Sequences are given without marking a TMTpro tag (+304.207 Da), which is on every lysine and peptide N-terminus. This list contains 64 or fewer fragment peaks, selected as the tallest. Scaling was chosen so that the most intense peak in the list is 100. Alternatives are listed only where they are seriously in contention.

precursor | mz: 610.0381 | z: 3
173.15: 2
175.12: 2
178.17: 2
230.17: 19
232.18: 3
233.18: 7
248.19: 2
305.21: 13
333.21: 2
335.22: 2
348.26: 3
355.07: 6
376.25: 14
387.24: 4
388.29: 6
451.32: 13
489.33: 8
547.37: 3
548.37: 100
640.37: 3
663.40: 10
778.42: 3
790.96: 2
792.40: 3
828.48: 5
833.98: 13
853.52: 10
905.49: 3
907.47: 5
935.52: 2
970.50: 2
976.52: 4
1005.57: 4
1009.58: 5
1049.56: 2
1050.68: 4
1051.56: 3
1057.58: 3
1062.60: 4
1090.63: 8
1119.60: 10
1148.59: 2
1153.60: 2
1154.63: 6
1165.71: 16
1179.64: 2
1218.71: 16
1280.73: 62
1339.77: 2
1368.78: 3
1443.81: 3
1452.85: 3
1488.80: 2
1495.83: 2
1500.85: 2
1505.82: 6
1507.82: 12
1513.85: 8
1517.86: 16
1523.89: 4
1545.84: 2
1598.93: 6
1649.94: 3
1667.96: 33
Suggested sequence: ALKEDDPK
Confidence in the match: secure
Modifications: only the fixed ones
Protein: COP9 signalosome complex subunit 2 (Cops2, P61202)
Position in protein: 41-48
Protein's organism: Mus musculus
Stretches of unproven order: none
Matched peaks:
548.37: y2
1280.73: b6
1165.71: b5
376.25: b1
305.21: tag ion
451.32: y1
663.40: y3
489.33: b2
907.47: y5
1050.68: b4
1452.85: y7
778.42: y4
348.26: a1
792.40: int. KEDD
1339.77: y6

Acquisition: Material from Mus musculus was analysed. The sample: strain: C57BL/6J; genotype: wild type; mixed in run: ages 6, 15, 24 and 30 months. Proteolysis was carried out with trypsin. The mass spectrometer was Orbitrap Fusion Lumos.